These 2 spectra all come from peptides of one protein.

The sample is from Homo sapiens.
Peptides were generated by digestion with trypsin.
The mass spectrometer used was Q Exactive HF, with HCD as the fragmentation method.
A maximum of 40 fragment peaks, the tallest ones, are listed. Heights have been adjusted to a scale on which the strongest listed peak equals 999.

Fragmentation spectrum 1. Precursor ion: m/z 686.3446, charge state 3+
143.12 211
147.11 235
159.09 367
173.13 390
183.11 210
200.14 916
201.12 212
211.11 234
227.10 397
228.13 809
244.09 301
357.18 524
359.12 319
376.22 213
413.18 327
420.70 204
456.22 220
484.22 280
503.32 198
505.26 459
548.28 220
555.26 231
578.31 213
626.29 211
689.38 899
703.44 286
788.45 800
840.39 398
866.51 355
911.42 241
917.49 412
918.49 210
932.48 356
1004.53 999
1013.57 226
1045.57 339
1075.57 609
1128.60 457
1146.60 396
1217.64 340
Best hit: NLEPEWAAAASEVK[Propionyl]EQTK [good, 90%]
Interpreted peaks:
143.12 211 none
147.11 235 y1
159.09 367 imm(W)
173.13 390 none
183.11 210 none
200.14 916 a2
201.12 212 none
211.11 234 b2-NH3
227.10 397 int(EP)
228.13 809 b2
244.09 301 none
357.18 524 b3
359.12 319 none
376.22 213 y3
413.18 327 int(PEW)
420.70 204 none
456.22 220 none
484.22 280 int(PEWA)
503.32 198 none
505.26 459 y4
548.28 220 none
555.26 231 int(PEWAA)
578.31 213 none
626.29 211 int(PEWAAA)
689.38 899 y5
703.44 286 none
788.45 800 y6
840.39 398 b7
866.51 355 none
911.42 241 b8
917.49 412 y7
918.49 210 none
932.48 356 none
1004.53 999 y8
1013.57 226 none
1045.57 339 none
1075.57 609 y9
1128.60 457 y10-H2O
1146.60 396 y10
1217.64 340 y11

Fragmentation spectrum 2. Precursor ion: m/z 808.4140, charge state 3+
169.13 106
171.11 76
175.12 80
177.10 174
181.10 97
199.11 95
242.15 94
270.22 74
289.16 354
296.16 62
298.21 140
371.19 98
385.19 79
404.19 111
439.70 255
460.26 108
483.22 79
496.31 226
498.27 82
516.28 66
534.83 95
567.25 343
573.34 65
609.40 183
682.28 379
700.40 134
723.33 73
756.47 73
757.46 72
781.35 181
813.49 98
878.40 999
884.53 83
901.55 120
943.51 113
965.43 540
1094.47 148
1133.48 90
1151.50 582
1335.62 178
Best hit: GFPTIK[Propionyl]IFQK[Propionyl]GESPVDYDGGR [good, 90%]
Interpreted peaks:
169.13 106 none
171.11 76 int(PT-CO)
175.12 80 y1
177.10 174 a2
181.10 97 int(PT-H2O)
199.11 95 int(PT)
242.15 94 int(K[Propionyl]G)
270.22 74 int(IK[Propionyl]-CO)
289.16 354 y3
296.16 62 none
298.21 140 int(IK[Propionyl])
371.19 98 int(K[Propionyl]GE)
385.19 79 b4-H2O
404.19 111 y4
439.70 255 y8++
460.26 108 int(FQK[Propionyl])
483.22 79 y9++
496.31 226 int(PTIK[Propionyl])
498.27 82 b5-H2O
516.28 66 b5
534.83 95 none
567.25 343 y5
573.34 65 int(K[Propionyl]IFQ)
609.40 183 int(PTIK[Propionyl]I)
682.28 379 y6
700.40 134 b6
723.33 73 y13-H2O++
756.47 73 int(PTIK[Propionyl]IF)
757.46 72 none
781.35 181 y7
813.49 98 b7
878.40 999 y8
884.53 83 none
901.55 120 none
943.51 113 none
965.43 540 y9
1094.47 148 y10
1133.48 90 y11-H2O
1151.50 582 y11
1335.62 178 y12

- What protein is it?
  Protein disulfide-isomerase A6 (PDIA6, Q15084).

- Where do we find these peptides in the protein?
  NLEPEWAAAASEVKEQTK (195-212), GFPTIKIFQKGESPVDYDGGR (236-256).

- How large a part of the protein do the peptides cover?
  The peptides cover 39 of the 440 residues, i.e. 9%.